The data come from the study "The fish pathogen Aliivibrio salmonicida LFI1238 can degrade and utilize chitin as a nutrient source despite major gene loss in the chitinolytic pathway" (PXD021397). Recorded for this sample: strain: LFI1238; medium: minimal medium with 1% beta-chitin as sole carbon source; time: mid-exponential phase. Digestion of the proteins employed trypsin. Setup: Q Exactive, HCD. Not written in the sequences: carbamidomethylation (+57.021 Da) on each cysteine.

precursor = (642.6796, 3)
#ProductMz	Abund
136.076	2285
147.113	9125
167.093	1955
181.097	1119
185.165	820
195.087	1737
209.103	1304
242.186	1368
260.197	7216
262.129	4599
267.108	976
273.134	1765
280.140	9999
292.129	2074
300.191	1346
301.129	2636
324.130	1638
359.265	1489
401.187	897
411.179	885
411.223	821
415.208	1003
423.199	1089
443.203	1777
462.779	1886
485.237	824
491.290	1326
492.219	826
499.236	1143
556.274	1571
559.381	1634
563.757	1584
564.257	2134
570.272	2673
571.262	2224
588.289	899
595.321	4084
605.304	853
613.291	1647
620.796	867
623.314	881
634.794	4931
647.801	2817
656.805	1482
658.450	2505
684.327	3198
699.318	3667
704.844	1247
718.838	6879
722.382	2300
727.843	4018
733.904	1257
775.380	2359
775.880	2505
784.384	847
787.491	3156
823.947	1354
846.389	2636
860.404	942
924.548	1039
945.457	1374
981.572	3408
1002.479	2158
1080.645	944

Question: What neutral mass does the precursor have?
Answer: 1925.017 Da, which is the difference m/z − 1.00728 multiplied by 3.

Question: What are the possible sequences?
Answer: AAHYQQFVGHEVSLVLK
Posterior probability: 0.99

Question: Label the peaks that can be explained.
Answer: 136.076 is Y immonium | 147.113 is y(1) | 167.093 is internal GH-CO | 195.087 is internal GH | 209.103 is internal AH | 242.186 is y(2)-H2O | 260.197 is y(2) | 262.129 is b(3)-H2O | 267.108 is internal HE | 273.134 is internal HY-CO | 280.140 is b(3) | 292.129 is internal YQ | 300.191 is internal VSL | 301.129 is internal HY | 324.130 is internal GHE | 359.265 is y(3) | 415.208 is a(4) | 423.199 is internal VGHE | 443.203 is b(4) | 462.779 is y(8)++ | 491.290 is y(9)++ | 559.381 is y(5) | 570.272 is b(10)++ | 571.262 is b(5) | 595.321 is y(15)+++ | 634.794 is b(11)++ | 658.450 is y(6) | 684.327 is b(12)++ | 699.318 is b(6) | 718.838 is b(13)-H2O++ | 727.843 is b(13)++ | 733.904 is y(13)-NH3++ | 775.380 is b(14)-H2O++ | 775.880 is b(14)-H2O++ iso1 | 784.384 is b(14)++ | 787.491 is y(7) | 823.947 is y(14)++ | 846.389 is b(7) | 924.548 is y(8) | 945.457 is b(8) | 981.572 is y(9) | 1002.479 is b(9) | 1080.645 is y(10)